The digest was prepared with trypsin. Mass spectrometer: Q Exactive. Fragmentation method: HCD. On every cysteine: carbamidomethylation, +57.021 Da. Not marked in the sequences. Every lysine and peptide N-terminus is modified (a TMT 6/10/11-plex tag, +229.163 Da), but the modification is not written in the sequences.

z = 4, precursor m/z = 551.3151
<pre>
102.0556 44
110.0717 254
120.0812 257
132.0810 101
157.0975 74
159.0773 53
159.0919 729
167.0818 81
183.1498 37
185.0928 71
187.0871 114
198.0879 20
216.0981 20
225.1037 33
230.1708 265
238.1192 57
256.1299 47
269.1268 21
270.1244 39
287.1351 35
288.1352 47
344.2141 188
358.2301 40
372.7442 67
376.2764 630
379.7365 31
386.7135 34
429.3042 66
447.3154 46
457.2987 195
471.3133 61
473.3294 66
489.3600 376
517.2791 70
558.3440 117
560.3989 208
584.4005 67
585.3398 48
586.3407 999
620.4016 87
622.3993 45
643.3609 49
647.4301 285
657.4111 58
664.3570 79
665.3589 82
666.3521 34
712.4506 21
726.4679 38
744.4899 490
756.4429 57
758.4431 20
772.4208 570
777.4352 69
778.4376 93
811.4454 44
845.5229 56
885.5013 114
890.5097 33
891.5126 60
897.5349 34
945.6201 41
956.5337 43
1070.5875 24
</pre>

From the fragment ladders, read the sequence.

The precursor, m/z 551.3151 with charge state 4+, has neutral mass 2201.231 Da.

From a start of water plus a proton (19.018), the y ions read from the C-terminal end:
y1 376.2764: +357.2586 = K(+229.16)
y2 489.3600: +113.0836 = L/I
y3 560.3989: +71.0389 = A
y4 647.4301: +87.0312 = S
y5 744.4899: +97.0598 = P
y6 845.5229: +101.0330 = T
The gap from the last y ion to the whole peptide (MH+) is 1356.72, which corresponds to a gap, left open

Here is the b series, read from the N-terminus and starting from a proton (1.007):
b1 344.2141: +343.2068 = N with the terminal +229.16
b2 457.2987: +113.0846 = L/I
b3 586.3407: +129.0420 = E
b4 772.4208: +186.0801 = W
b5 885.5013: +113.0805 = L/I
b6 956.5337: +71.0324 = A
b? 1070.5875: +114.0538 = tentatively N, or G + G

Across the two ladders, b 1070.5875 to the complement of y 845.5229: 287.14 = maybe M + R, or T + W; order not shown

Reading, N- to C-terminus: NLEWLA[114.0538 Da][287.14 Da]TPSALK (unresolved stretches are given as masses). Read L as L or I.

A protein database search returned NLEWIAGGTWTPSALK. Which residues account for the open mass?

GG accounts for the 114.0538 gap (calc. 114.043).
TW accounts for the 287.14 gap (calc. 287.127).
Peptide mass: 2201.225 Da (calculated).

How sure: 99%
Annotated peaks: b3 (586.3407) | imm(W) (159.0919) | y1 (376.2764) | b4 (772.4208) | y5 (744.4899) | y2 (489.3600) | y4 (647.4301) | intact tag (230.1708) | y3 (560.3989) | b2 (457.2987) | b1 (344.2141) | a3 (558.3440) | b5 (885.5013) | internal PS-18 (167.0818) | internal PS-28 (157.0975) | internal PS (185.0928) | y5^2 (372.7442) | a2 (429.3042) | internal PSA-18 (238.1192) | y6 (845.5229) | internal GT (159.0773) | internal PSA (256.1299) | internal TW (288.1352) | imm(E) (102.0556) | b6 (956.5337) | internal TW-18 (270.1244) | y5-18 (726.4679) | internal AGGT (287.1351) | b8 (1070.5875) | internal GGT-18 (198.0879) | internal GGT (216.0981)